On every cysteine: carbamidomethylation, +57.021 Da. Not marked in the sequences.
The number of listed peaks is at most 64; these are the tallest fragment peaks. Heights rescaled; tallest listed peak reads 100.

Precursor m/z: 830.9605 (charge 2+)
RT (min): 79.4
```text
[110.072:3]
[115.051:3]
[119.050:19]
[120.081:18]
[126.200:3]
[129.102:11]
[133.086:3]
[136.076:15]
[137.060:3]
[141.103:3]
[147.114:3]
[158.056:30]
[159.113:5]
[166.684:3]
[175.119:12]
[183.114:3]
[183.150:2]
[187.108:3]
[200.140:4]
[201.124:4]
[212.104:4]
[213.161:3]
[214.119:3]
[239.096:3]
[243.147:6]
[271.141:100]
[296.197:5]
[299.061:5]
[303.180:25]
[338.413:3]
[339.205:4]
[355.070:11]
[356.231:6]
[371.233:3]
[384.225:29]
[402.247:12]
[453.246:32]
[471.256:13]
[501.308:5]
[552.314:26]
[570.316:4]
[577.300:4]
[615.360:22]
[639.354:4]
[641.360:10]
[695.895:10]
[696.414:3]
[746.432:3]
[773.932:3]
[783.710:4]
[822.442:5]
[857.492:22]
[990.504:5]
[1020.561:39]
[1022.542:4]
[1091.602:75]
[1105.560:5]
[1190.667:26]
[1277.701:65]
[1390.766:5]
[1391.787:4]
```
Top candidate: (+43.01)-NLLSVAYKNVVGGQR (prob. 99%)
Modified residues: carbamylation on the N-terminus
Formula: C72H121N23O22
Backbone bonds with an ion: 10 of 14
From protein: 14-3-3 protein sigma (SFN, P31947)
Location: 42-56
Measured neutral mass: 1659.906 Da
Order taken from the database: K8-N9, V10-G13
Labelled peaks:
```text
[110.072:3] "?"
[115.051:3] "GG internal"
[119.050:19] "?"
[120.081:18] "?"
[126.200:3] "?"
[129.102:11] "?"
[133.086:3] "?"
[136.076:15] "immonium Y"
[137.060:3] "?"
[141.103:3] "?"
[147.114:3] "?"
[158.056:30] "b1"
[159.113:5] "SV-CO internal"
[166.684:3] "?"
[175.119:12] "y1"
[183.114:3] "LS-H2O internal"
[183.150:2] "?"
[187.108:3] "SV internal"
[200.140:4] "?"
[201.124:4] "LS internal"
[212.104:4] "?"
[213.161:3] "?"
[214.119:3] "NV internal"
[239.096:3] "?"
[243.147:6] "a2"
[271.141:100] "b2"
[296.197:5] "?"
[299.061:5] "?"
[303.180:25] "y2"
[338.413:3] "?"
[339.205:4] "?"
[355.070:11] "?"
[356.231:6] "a3"
[371.233:3] "?"
[384.225:29] "b3"
[402.247:12] "?"
[453.246:32] "b4-H2O"
[471.256:13] "b4"
[501.308:5] "?"
[552.314:26] "b5-H2O"
[570.316:4] "?"
[577.300:4] "?"
[615.360:22] "y6"
[639.354:4] "y12^2+"
[641.360:10] "b6"
[695.895:10] "y13^2+"
[696.414:3] "?"
[746.432:3] "?"
[773.932:3] "?"
[783.710:4] "?"
[822.442:5] "parent-NH3^2+"
[857.492:22] "y8"
[990.504:5] "?"
[1020.561:39] "y9"
[1022.542:4] "?"
[1091.602:75] "y10"
[1105.560:5] "?"
[1190.667:26] "y11"
[1277.701:65] "y12"
[1390.766:5] "?"
[1391.787:4] "?"
```

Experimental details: Organism(s): Homo sapiens. Tryptic digests of Jurkat lysates; K-GG peptide immunoprecipitation with crosslinked antibody; offline basic reversed-phase fractionation (8 fractions) for SILAC samples; LC-MS/MS on Q Exactive. Sample conditions: extract: K-GG peptide immunoprecipitation; treatment: none. The protein sample was treated with trypsin for digestion. The peptide ions were fragmented by HCD.